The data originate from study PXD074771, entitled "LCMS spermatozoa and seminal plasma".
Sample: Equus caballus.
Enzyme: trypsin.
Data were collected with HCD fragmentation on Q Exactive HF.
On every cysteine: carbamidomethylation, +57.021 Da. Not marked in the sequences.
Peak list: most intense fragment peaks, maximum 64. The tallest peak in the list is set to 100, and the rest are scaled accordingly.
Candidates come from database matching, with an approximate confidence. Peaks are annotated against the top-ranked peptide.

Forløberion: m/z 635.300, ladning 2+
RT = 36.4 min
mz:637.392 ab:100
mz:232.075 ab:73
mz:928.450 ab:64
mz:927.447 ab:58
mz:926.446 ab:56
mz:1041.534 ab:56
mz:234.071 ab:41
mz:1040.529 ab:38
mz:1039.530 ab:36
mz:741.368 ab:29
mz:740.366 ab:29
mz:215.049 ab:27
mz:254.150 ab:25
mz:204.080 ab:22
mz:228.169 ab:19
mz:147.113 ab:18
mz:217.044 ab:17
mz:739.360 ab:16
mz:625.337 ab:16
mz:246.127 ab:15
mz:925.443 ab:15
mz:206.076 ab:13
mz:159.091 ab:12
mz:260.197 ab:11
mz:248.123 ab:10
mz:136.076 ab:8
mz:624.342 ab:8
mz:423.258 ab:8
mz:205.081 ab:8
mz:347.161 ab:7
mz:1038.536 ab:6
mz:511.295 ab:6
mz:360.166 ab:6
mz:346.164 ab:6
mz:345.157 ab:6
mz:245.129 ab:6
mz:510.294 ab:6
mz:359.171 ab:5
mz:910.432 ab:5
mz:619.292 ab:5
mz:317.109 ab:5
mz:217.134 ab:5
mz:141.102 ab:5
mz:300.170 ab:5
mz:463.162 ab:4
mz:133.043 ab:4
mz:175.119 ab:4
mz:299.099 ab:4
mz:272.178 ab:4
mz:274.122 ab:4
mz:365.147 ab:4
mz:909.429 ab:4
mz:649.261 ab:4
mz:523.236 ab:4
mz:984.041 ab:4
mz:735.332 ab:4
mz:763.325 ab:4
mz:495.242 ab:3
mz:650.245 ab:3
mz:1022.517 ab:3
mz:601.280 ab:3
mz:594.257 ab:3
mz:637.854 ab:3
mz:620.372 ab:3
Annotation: immonium C(cam) 133.043 | immonium Y 136.076 | y1 147.113 | immonium W 159.091 | a2 204.080 | a2 isotope 205.081 | b2 232.075 | y2 260.197 | int. DNS-H2O 299.099 | int. DNS 317.109 | b3 345.157 | int. NSY 365.147 | y3 423.258 | y4 510.294 | y5 624.342 | y6 739.360 | y7 925.443 | y8 1038.536
Rank 1: ACLWDNSYLK - almost certain, 99%
PTMs: only the fixed ones
Elemental formula: C57H84N14O17S
Monoisotopic mass: 1268.5860 Da
Matched intensity: 23%
Bond coverage: 8 of 9
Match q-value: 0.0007
Organism: Equus caballus
Precursor neutral mass: 1268.585 Da
Order taken from the database: A1-C2